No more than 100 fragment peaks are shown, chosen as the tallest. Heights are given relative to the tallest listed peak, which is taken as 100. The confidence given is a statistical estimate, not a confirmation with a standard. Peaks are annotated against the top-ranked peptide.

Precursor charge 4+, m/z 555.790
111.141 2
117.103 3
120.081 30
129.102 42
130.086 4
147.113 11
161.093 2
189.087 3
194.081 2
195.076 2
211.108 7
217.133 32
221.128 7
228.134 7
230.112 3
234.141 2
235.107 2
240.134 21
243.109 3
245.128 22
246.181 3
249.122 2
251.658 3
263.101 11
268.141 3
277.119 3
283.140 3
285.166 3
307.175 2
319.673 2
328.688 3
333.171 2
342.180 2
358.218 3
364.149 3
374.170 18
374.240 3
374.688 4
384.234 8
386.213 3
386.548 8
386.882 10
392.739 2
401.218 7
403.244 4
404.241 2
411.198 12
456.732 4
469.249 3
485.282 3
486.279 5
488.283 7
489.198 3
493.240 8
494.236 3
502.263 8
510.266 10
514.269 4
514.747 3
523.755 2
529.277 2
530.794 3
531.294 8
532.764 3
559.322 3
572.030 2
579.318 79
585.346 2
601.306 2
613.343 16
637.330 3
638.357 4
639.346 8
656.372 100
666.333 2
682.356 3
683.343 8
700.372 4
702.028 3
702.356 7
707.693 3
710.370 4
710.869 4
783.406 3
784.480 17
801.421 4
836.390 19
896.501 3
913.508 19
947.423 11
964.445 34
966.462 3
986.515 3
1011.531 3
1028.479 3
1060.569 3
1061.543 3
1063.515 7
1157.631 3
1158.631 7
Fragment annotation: 120.081 imm. F; 129.102 y(1)-H2O; 130.086 y(1)-NH3; 147.113 y(1); 161.093 int. ST-CO; 189.087 int. ST; 211.108 b(2)-NH3; 217.133 int. PF-CO; 221.128 int. TF-CO; 228.134 b(2); 230.112 int. TQ; 234.141 b(4)-H2O²⁺; 235.107 int. FD-CO; 243.109 int. NQ; 245.128 int. PF; 246.181 y(2); 249.122 int. TF; 263.101 int. FD; 277.119 int. FE; 283.140 int. PAN; 285.166 int. QR; 307.175 b(5)²⁺; 328.688 y(6)²⁺; 342.180 b(6)-NH3²⁺; 364.149 int. TFD; 374.170 int. PFE; 374.240 y(3); 384.234 b(3); 386.213 int. QRT; 386.548 y(10)³⁺; 386.882 y(10)³⁺ 13C; 392.739 y(7)²⁺; 401.218 b(7)²⁺; 411.198 int. PANQ; 485.282 b(4); 488.283 y(4); 489.198 int. DPFE; 502.263 int. PFEK; 510.266 int. PANQV; 514.269 int. QRTQ; 523.755 b(9)-NH3²⁺; 530.794 y(9)²⁺; 559.322 y(5); 579.318 y(10)²⁺; 585.346 a(5); 613.343 b(5); 639.346 y(6)-NH3; 656.372 y(6); 682.356 b(6)-H2O; 683.343 b(6)-NH3; 700.372 b(6); 707.693 y(18)³⁺; 710.370 y(12)²⁺; 710.869 y(12)²⁺ 13C; 783.406 b(7)-H2O; 801.421 b(7); 913.508 y(8); 1060.569 y(9); 1063.515 b(9); 1157.631 y(10)
Matches:
- VQRTQSTFDPFEKPANQVK: 99%
Mods: none
Elemental formula: C98H154N28O31
Calculated monoisotopic mass: 2219.1335 Da
Share of listed intensity explained: 73%
Backbone bonds with an ion: 17 of 18
From protein: Cyclin-dependent kinase 14 (CDK14, O94921)
Residues: 73-91
Protein's organism: Homo sapiens
Neutral mass: 2219.131 Da

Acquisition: Derived from Homo sapiens. enzyme=trypsin. Fragmentation technique: HCD.